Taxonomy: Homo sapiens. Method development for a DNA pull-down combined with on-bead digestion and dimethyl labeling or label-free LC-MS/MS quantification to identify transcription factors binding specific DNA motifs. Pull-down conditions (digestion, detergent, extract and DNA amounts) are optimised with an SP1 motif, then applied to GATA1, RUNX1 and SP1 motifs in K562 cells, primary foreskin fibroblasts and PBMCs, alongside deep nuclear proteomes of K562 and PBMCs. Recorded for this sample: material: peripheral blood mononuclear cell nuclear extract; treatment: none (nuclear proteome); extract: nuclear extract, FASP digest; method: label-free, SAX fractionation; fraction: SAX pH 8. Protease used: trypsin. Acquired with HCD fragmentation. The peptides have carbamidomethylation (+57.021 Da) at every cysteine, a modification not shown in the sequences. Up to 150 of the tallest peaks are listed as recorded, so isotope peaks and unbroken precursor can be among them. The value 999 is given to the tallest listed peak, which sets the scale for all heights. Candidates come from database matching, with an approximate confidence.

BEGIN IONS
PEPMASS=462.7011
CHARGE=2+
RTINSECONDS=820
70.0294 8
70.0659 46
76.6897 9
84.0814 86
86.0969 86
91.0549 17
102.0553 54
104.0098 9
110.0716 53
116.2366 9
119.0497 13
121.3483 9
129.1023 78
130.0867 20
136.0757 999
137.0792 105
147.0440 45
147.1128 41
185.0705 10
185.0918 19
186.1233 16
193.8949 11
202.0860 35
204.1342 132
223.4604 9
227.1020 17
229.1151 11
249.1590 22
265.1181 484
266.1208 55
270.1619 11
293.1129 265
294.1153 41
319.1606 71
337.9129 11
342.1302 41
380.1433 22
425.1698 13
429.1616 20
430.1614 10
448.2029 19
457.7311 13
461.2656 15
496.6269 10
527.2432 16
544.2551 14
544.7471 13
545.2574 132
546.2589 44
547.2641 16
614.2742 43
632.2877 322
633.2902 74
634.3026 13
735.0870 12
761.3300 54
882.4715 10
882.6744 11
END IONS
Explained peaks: y1 147.1128, y2 204.1342, y3 319.1606, y4 448.2029, y5 545.2574, y6 632.2877, y7 761.3300, b2 293.1129, b3 380.1433, y1-H2O 129.1023, y1-NH3 130.0867, y2-H2O 186.1233, y5-H2O 527.2432, y6-H2O 614.2742, a2 265.1181, internal SP 185.0918, internal PE 227.1020, internal PEN(deam) 342.1302, internal SPEN(deam) 429.1616, imm. P 70.0659, imm. K-NH3 84.0814, imm. E 102.0553, imm. Y 136.0757, imm. Y M+1 137.0792, a2 M+1 266.1208, b2 M+1 294.1153, internal SPEN(deam) M+1 430.1614, y5 M+1 546.2589, y5 M+2 547.2641, y6 M+1 633.2902
Match: YESPEN(deam)GK
Match confidence: 99%
Modified residues: deamidation on N6 | Formula: C39H57N9O17 | Error: +0.4 ppm | Matched intensity: 87% | Cleavages seen: 7 of 7 | Species: Homo sapiens | Precursor neutral mass: 923.388 Da